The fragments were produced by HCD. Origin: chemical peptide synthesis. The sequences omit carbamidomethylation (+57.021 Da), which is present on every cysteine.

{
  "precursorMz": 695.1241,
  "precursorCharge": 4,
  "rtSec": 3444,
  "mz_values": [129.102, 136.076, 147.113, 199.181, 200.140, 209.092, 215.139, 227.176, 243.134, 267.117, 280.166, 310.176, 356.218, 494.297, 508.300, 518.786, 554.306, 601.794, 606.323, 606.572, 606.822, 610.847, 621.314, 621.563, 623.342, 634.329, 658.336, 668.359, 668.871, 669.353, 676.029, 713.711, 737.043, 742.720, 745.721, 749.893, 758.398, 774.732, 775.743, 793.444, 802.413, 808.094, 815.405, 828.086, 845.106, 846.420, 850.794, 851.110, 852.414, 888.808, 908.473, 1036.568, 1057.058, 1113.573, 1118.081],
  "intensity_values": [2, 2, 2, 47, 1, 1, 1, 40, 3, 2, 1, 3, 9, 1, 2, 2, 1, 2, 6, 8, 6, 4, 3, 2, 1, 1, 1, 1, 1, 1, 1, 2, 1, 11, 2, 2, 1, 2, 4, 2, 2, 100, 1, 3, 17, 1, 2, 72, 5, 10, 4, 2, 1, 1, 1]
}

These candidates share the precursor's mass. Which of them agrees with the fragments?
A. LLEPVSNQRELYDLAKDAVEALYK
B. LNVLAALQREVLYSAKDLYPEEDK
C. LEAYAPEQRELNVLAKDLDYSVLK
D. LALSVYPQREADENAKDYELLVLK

A
Count the b and y ions that match: 21 for A, 3 for B, 3 for C and 3 for D.

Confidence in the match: confident
Annotation: y21(3+) (808.094); y22(3+) (851.110); a2 (199.181); b2 (227.176); y19(3+) (742.720); y23(3+) (888.808); b3 (356.218); y21(4+) iso1 (606.572); y21(4+) iso2 (606.822); y21(4+) (606.323); y11(2+) (610.847); y20(3+) (775.743); y8 (908.473); internal LE (243.134); y2 (310.176); y1-H2O (129.102); y1 (147.113); Imm-Y (136.076); y13(2+) (749.893); y18(3+) (713.711); y9 (1036.568); y9(2+) (518.786); y7 (793.444); y4 (494.297); y12(2+) (668.359); y19(2+) (1113.573); y10(2+) (554.306); internal LE-CO (215.139); y5 (623.342); internal AK (200.140)